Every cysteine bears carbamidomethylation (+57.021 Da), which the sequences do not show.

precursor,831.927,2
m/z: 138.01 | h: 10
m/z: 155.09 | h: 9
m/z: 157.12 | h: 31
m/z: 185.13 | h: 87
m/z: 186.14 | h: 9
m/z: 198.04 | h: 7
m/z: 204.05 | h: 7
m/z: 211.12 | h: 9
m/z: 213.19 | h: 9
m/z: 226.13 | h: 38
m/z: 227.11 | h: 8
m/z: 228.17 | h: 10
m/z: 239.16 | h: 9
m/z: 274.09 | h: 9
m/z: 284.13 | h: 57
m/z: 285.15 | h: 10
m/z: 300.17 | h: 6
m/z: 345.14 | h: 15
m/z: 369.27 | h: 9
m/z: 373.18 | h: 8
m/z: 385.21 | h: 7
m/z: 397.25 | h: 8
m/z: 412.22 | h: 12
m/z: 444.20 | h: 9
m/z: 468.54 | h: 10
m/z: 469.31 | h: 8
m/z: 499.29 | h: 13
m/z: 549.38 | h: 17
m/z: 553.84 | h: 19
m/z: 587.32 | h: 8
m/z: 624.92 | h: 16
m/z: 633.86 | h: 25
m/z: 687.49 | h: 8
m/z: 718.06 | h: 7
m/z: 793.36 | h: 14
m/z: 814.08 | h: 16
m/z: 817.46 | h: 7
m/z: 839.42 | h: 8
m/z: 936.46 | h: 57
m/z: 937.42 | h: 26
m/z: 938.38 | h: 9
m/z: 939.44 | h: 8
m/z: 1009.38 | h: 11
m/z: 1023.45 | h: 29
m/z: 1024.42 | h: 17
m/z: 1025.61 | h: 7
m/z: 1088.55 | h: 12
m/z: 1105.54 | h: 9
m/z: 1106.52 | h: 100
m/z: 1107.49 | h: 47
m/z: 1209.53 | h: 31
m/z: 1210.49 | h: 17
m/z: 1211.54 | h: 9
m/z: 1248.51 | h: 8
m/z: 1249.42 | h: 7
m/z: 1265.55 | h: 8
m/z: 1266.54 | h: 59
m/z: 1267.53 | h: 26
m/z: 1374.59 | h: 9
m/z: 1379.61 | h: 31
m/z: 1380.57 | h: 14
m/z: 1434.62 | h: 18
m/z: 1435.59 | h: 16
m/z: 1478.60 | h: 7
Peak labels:
  300.17 y2+ +DR[+10.0083]
  549.38 y4+ +LK[+8.0142]
  793.36 y6+ +ED
  1009.38 y8+ +TD
  1106.52 y9+ +P
  553.84 y9++
  1266.54 y10+ +C
  633.86 y10++
  1379.61 y11+ +I
  284.13 b3+ +AIV
  397.25 b4+ +I
  1088.55 y9-H2O+
  1248.51 y10-H2O+
  624.92 y10-H2O++
  1209.53 b11-H2O+
  157.12 a2+
  369.27 a4+
  185.13 y1+ or b2+
  1107.49 y9+ isotope
  1210.49 b11-H2O+ isotope
  1249.42 y10-H2O+ isotope
  1267.53 y10+ isotope
  1380.57 y11+ isotope
Rank 1: AIVICPTDEDLK[+8.0142]DR[+10.0083]
Certainty: confident
Other candidates: n/a
Theoretical neutral mass: 1661.8413 Da; Matched intensity: 56%; Protein's organism: Homo sapiens

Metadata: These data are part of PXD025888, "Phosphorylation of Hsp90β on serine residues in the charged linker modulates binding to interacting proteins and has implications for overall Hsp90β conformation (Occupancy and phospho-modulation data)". Sample origin: Homo sapiens. Instrument of acquisition: Orbitrap Fusion. The fragment scans are low resolution (about ±0.5 m/z).